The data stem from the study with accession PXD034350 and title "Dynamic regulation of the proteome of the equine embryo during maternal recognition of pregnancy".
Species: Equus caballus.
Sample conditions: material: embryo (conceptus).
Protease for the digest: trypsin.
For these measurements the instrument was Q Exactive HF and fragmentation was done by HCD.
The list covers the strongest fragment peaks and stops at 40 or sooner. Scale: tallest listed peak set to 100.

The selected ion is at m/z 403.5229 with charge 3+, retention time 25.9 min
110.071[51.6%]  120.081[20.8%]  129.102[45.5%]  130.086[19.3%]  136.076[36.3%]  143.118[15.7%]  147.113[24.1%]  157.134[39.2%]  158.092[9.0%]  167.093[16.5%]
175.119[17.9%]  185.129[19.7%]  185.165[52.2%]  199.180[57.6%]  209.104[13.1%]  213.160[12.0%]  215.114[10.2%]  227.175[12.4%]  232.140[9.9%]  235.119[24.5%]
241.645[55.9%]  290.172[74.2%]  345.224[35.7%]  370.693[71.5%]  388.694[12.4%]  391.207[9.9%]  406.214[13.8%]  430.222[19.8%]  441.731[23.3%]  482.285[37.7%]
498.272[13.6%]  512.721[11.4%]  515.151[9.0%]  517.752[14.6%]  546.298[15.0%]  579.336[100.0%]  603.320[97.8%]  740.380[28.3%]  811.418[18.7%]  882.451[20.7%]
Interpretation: no reliable match
Neutral mass: 1207.547 Da